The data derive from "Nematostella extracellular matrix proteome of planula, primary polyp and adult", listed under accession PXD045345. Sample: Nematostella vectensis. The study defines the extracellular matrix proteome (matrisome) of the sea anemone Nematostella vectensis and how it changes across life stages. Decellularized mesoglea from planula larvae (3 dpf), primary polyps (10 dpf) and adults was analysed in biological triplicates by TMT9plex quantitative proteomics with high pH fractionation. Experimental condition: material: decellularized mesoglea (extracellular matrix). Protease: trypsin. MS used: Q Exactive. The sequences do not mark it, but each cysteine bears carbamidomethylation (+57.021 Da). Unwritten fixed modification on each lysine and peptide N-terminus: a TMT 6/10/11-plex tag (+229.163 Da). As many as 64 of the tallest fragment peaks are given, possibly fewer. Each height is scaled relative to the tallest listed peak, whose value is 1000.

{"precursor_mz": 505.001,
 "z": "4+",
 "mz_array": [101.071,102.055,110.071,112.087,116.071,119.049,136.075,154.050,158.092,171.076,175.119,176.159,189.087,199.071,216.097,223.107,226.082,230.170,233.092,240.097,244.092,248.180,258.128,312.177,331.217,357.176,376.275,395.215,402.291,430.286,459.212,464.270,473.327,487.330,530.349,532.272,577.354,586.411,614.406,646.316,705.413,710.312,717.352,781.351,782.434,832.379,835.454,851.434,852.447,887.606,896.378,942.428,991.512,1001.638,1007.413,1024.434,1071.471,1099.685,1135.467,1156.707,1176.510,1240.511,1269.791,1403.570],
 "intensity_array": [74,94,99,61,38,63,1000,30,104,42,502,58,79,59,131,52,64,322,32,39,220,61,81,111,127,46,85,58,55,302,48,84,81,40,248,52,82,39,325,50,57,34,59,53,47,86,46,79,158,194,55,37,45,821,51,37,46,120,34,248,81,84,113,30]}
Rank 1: TVAIYSEQDANHM(+15.99)HR, confident, 99%
Mods: oxidation on M13; Formula: C82[13C]4H134N25[15N]O28S; Intensity explained: 58%; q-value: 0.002; Residues the ladder does not order: A3-I4, S6-E7, N11-H12
Identified fragments:
Q immonium: 101.071
E immonium: 102.055
H immonium: 110.071
R-NH3 immonium: 112.087
Y immonium: 136.075
y1-NH3: 158.092
y1: 175.119
int. QD-CO: 216.097
intact tag: 230.170
int. QD: 244.092
y2: 312.177
b1: 331.217
y3-CH4SO: 395.215
a2: 402.291
b2: 430.286
y3: 459.212
a3: 473.327
y4-CH4SO: 532.272
a4: 586.411
b4: 614.406
y5-CH4SO: 646.316
y5: 710.312
y6-CH4SO: 717.352
y6: 781.351
y7-CH4SO: 832.379
y7: 896.378
y8-NH3: 1007.413
y8: 1024.434
y9-H2O: 1135.467
y10-CH4SO: 1176.510
y10: 1240.511
y11: 1403.570